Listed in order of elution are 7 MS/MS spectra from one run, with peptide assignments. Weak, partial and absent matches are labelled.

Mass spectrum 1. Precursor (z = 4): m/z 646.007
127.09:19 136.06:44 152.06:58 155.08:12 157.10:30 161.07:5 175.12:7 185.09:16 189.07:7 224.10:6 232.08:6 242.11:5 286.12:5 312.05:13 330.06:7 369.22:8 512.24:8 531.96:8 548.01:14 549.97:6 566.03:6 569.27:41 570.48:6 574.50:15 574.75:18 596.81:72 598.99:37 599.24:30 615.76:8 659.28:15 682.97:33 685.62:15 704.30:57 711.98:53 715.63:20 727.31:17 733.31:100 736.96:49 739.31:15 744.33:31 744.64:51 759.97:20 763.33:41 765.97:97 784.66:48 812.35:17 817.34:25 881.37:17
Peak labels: 175.12 y1; 512.24 y4; 569.27 y5; 812.35 y7; 881.37 y14²⁺; 736.96 y19³⁺; 765.97 y20³⁺; 598.99 y21⁴⁺; 817.34 y22³⁺; 189.07 b2; 286.12 b3; 744.33 b14²⁺; 161.07 a2; 224.10 internal-GPS-H2O; 242.11 internal-GPS; 599.24 y21⁴⁺+i
Best hit: MGPSGGEGM[Oxidation]EPERRDS[Phospho]QDGSSYR
Probability: 50%
Other possibilities: MGPS[Phospho]GGEGM[Oxidation]EPERRDSQDGSSYR [40%]
The site of the modification is ambiguous.
Protein match: LIM and SH3 domain protein 1 (LASP1, Q14847); Neutral mass: 2579.999 Da

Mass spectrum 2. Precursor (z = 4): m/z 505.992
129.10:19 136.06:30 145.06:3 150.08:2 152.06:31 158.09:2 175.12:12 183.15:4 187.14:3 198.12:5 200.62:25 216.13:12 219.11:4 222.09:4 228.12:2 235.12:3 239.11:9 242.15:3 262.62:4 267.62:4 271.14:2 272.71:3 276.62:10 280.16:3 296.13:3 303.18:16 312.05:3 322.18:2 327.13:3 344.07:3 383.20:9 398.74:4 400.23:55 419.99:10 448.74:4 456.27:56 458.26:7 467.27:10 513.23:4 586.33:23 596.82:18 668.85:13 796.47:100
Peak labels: 175.12 y1; 303.18 y3; 400.23 y4; 200.62 y4²⁺; 586.33 y6; 796.47 y8; 398.74 y8²⁺; 467.27 y9²⁺; 596.82 y12²⁺; 668.85 y14²⁺; 216.13 b2; 158.09 y1-NH3; 383.20 y4-NH3; 458.26 y9-H2O²⁺; 198.12 b2-H2O; 145.06 internal-SG; 235.12 internal-HP; 239.11 internal-TH
Best hit: SKS[Phospho]QSSGSSATHPISVPGAR
Probability: 25%
Other possibilities: SKSQS[Phospho]SGSSATHPISVPGAR [25%]; SKSQSS[Phospho]GSSATHPISVPGAR [20%]; S[Phospho]KSQSSGSSATHPISVPGAR [15%]
The site of the modification is ambiguous.
Protein match: Insulin receptor substrate 2 (IRS2, Q9Y4H2); Neutral mass: 2019.939 Da

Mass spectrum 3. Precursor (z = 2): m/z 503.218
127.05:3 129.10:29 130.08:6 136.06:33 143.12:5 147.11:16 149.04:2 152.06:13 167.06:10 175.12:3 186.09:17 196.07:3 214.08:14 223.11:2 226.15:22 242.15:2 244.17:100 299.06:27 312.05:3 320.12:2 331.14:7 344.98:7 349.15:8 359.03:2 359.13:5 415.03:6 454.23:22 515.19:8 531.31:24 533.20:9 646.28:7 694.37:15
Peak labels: 147.11 y1; 244.17 y2; 531.31 y5; 694.37 y6; 129.10 y1-H2O; 130.08 y1-NH3; 226.15 y2-H2O; 127.05 b2-H3PO4; 214.08 b3-H3PO4; 454.23 prec-H3PO4²⁺
Best hit: GS[Phospho]SYSSIPK
Probability: 85%
Other possibilities: GSS[Phospho]YSSIPK [15%]
The site of the modification is ambiguous.
Formula: C40H65N10O18P; Protein match: Filamin-C (FLNC, Q14315); Neutral mass: 1004.421 Da

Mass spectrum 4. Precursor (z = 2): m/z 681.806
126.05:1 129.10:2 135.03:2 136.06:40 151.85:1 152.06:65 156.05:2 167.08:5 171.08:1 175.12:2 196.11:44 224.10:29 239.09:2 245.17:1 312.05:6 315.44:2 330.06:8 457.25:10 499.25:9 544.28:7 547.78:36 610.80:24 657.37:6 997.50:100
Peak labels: 175.12 y1; 457.25 y5; 544.28 y6; 657.37 y7; 997.50 y11; 499.25 y11²⁺; 547.78 y12²⁺; 171.08 b2-H3PO4
Best hit: TS[Phospho]PPGGELSPGAGR
Probability: 75%
Other possibilities: T[Phospho]SPPGGELSPGAGR [15%]
The site of the modification is ambiguous.
Protein match: Forkhead box protein C2 (FOXC2, Q99958); Neutral mass: 1361.597 Da

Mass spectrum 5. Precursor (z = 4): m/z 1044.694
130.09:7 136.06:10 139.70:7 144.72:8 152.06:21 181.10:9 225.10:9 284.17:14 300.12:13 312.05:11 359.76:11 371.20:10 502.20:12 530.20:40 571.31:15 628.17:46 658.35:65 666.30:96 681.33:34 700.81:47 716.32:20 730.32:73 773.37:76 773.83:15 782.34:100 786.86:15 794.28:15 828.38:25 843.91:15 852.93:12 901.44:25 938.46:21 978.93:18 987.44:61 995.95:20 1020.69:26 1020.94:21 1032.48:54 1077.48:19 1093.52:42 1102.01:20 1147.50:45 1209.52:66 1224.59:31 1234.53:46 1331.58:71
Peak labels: 284.17 y2; 371.20 y3; 571.31 y5; 658.35 y6; 773.37 y7; 901.44 y8; 1032.48 y9; 1147.50 y10; 1234.53 y11; 1331.58 y12; 666.30 y12²⁺; 628.17 b5; 730.32 b14²⁺; 786.86 b15²⁺; 987.44 b19²⁺; 130.09 y1-NH3; 700.81 y13-H3PO4²⁺; 782.34 y14-H3PO4²⁺; 530.20 b5-H3PO4; 1224.59 b13-H3PO4; 681.33 b14-H3PO4²⁺; 828.38 b16-H2O²⁺; 938.46 b19-H3PO4²⁺; 978.93 b19-NH3²⁺; 1077.48 b21-H2O²⁺; 1102.01 b22-H3PO4²⁺; 225.10 internal-SH; 300.12 internal-PSD
Best hit: [Gln->pyro-Glu]-QS[Phospho]PDHPTVGAGVLHITENGPTEVDYS[Phospho]PSDMQDSSLSHK
Probability: 98%
Other possibilities: n/a
Formula: C170H261N47O70P2S; Protein match: Microtubule-associated protein 1B (MAP1B, P46821); Neutral mass: 4174.747 Da

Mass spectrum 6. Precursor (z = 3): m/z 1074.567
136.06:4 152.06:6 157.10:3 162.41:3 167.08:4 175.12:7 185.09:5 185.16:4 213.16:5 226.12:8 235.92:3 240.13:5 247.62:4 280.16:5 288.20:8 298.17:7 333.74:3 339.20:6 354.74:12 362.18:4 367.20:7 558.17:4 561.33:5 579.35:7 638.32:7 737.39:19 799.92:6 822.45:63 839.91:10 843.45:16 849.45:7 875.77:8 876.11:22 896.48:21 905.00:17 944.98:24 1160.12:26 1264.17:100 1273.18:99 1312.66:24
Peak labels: 175.12 y1; 288.20 y2; 822.45 y7; 799.92 y16²⁺; 905.00 y18²⁺; 1273.18 y28²⁺; 213.16 b2; 896.48 y18-NH3²⁺; 1264.17 y28-H2O²⁺; 579.35 b6-H3PO4; 185.16 a2; 157.10 internal-PS-CO; 167.08 internal-PS-H2O; 185.09 internal-PS; 226.12 internal-PGA; 280.16 internal-PSL-H2O; 298.17 internal-PSL; 339.20 internal-LPGA
Best hit: VLS[Phospho]PSLPGAGGAGGLVPLPGAPGGRPSPPNPELR
Probability: 40%
Other possibilities: VLSPS[Phospho]LPGAGGAGGLVPLPGAPGGRPSPPNPELR [15%]
The site of the modification is ambiguous.
Neutral mass: 3220.679 Da

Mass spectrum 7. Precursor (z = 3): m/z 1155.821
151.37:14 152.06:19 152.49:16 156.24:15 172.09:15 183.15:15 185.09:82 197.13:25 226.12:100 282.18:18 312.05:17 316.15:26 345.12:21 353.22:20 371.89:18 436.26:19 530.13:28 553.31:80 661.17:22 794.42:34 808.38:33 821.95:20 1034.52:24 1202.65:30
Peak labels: 530.13 y4; 661.17 y5; 316.15 b3; 185.09 y2-H3PO4; 345.12 y3-H3PO4; 353.22 internal-PLAA; 436.26 internal-PQPL
Best hit: VDTFPQPLAAPQC[Carbamidomethyl]HTLLAPEMEDNEMSC[Carbamidomethyl]S[Phospho]P
Probability: 60%
Other possibilities: n/a
Neutral mass: 3464.441 Da

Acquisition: The origin of the sample is Homo sapiens. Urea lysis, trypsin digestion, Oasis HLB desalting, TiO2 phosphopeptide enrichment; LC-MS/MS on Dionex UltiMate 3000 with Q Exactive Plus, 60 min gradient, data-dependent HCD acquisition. Sample details: material: cancer cell line. The proteins underwent trypsin digestion. Tandem mass spectra were obtained on Q Exactive Plus.